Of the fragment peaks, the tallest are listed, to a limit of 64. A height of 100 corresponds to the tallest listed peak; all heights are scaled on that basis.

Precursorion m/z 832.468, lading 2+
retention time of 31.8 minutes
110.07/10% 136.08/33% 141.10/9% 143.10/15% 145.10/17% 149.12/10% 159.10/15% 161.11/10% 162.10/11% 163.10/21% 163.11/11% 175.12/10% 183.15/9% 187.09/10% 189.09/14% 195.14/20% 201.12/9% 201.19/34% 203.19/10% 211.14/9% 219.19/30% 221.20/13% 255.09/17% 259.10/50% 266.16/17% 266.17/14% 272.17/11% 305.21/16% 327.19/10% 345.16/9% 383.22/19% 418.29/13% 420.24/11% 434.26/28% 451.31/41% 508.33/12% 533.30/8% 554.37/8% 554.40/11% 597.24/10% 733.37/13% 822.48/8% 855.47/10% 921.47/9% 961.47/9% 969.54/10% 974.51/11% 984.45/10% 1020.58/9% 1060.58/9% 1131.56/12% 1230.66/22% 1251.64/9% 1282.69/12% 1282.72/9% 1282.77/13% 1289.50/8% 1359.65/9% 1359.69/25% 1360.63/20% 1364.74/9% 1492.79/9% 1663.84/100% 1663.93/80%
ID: [iTRAQ8plex]-EVGLLDEAVMQR, probability 90%
Elemental formula: C64[13C]7H122N19[15N]O23S | Calculated monoisotopic mass: 1662.8918 Da | Matched intensity: 10% | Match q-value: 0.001 | Observed mass: 1662.921 Da | Residues whose order the peaks leave open: G3-L4, L5-D6, A8-R12
Fragment matches: b1 434.26; y11 1230.66; whole tag 305.21; y6 733.37; y10 1131.56; y8 961.47; b7 1060.58

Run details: The sample originates from Arachis hypogaea. Recorded for this sample: run type: fraction series; material: shell; extract: high-pH reversed-phase peptide fraction; itraq channels: mixed treatment conditions. Proteins were digested with trypsin. These spectra were measured on TripleTOF 5600.